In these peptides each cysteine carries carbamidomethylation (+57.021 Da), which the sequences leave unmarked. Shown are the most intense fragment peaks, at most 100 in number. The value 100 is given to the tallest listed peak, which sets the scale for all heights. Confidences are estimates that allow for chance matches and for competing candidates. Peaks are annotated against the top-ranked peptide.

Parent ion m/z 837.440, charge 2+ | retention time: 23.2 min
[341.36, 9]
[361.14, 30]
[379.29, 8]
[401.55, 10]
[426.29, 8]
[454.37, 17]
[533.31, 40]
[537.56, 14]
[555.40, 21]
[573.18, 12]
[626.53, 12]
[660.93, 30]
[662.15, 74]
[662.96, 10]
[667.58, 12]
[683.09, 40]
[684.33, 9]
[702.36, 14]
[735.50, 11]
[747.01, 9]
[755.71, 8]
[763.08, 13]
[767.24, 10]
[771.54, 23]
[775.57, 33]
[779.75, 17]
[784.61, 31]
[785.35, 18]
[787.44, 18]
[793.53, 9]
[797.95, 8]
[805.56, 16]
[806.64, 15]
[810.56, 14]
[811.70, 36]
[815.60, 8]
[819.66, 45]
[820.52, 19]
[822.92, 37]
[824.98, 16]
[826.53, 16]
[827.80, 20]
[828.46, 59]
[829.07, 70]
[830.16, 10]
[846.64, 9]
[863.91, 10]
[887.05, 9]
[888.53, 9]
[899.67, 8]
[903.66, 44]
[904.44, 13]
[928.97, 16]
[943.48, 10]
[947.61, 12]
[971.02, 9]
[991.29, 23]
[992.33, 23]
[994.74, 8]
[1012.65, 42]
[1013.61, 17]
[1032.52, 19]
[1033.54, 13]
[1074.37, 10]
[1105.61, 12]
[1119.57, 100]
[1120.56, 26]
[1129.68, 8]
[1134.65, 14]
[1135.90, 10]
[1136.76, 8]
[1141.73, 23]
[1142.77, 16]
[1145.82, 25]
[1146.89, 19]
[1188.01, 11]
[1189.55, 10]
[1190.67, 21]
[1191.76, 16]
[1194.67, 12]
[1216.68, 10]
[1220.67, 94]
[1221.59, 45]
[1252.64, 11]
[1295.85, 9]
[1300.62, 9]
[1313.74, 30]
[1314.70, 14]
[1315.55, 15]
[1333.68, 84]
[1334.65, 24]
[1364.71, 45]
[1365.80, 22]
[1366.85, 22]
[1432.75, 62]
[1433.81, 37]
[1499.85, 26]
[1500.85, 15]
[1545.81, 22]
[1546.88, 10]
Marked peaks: y3 +ADR (361.14), y5 +GD (533.31), y6 +E (662.15), y7 +I (775.57), y8 +Q (903.66), y9 +E (1032.52), y10 +S (1119.57), y11 +T (1220.67), y12 +L (1333.68), y12^2 (667.58), y13 +V (1432.75), y14 +I (1545.81), b3 +KIV (341.36), b4 +L (454.37), b5 +T (555.40), b7 +SE (771.54), b8 +Q (899.67), b9 +I (1012.65), b10 +E (1141.73), b12 +GD (1313.74), b14 +AD (1499.85), y7-H2O^2 (379.29), b9-H2O (994.74), a4 (426.29), parent-H2O^2 (828.46), y6 13C (662.96), b9 13C (1013.61), y9 13C (1033.54), y10 13C (1120.56), b10 13C (1142.77), y11 13C (1221.59), b12 13C (1314.70), y12 13C (1334.65), y13 13C (1433.81), b14 13C (1500.85), y14 13C (1546.88)
Ranking:
  KIVLTSEQIEGDADR (prob. 0.99)
Chemical formula: C70H120N20O27
Calculated monoisotopic mass: 1672.8632 Da
Share of listed intensity explained: 51%
Stretches of unproven order: G11-D12, A13-D14

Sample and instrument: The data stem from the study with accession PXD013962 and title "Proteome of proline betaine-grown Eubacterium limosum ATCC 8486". The sample material stems from Eubacterium limosum. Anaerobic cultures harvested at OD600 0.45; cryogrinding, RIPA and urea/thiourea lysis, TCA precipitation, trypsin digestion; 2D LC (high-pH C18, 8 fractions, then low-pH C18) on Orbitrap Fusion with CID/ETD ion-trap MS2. Recorded for this sample: strain: ATCC 8486; material: cells; medium: defined medium with 50 mM proline betaine; treatment: growth substrate proline betaine. Proteins were subjected to digestion with trypsin. Instrument used: Orbitrap Fusion. MS2 resolution: low (0.5 m/z tolerance).